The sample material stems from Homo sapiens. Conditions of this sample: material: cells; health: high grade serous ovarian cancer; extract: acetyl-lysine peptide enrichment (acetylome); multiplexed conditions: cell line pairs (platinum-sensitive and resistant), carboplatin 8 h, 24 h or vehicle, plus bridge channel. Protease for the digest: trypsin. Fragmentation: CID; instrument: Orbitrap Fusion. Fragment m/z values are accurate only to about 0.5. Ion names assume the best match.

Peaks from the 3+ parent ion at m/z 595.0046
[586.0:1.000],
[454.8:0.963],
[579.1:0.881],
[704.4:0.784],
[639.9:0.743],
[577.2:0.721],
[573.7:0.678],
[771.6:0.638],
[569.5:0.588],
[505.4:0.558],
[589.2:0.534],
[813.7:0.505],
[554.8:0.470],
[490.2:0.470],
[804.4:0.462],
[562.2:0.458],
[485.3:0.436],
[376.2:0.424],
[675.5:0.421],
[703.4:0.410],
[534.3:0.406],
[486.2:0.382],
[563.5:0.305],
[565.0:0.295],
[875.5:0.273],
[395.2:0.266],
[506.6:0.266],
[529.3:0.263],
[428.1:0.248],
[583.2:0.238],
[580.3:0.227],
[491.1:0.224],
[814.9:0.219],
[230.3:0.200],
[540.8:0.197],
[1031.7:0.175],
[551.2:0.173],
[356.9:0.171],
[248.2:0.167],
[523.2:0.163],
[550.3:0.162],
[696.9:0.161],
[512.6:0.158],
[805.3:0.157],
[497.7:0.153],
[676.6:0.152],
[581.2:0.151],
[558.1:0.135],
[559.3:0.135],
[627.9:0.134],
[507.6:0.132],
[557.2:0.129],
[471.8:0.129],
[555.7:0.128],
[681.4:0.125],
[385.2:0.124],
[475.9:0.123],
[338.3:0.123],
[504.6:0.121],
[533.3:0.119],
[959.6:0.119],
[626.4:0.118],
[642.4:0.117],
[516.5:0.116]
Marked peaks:
- y3^2 or y6^3, 338.3
- y1, 376.2
- b6^2, 454.8
- b7^2, 490.2
- y2, 505.4
- b3, 529.3
- b8^2, 554.8
- precursor-H2O^3, 589.2
- y8^2, 627.9
- b9^2, 639.9
- b4, 642.4
- y3, 675.5
- y3 isotope, 676.6
- b10^2, 704.4
- b5, 771.6
- y5, 875.5
Putative peptide: (+229.16)-VAEIEHAEK(+42.01)EK(+229.16)
P(correct): 99%
Modified residues: a TMT 6/10/11-plex tag on the N-terminus, acetylation on K9 and a TMT 6/10/11-plex tag on K11 | Molecular formula: C73[13C]8H133N17[15N]2O25 | Calculated monoisotopic mass: 1781.9929 Da | Mass error: -0.5 ppm | Bond coverage: 8 of 10 | Protein: T-complex protein 1 subunit beta (CCT2, P78371) | Location: 264-274 | Species: Homo sapiens | Order not fixed by the main ion series: V1-E3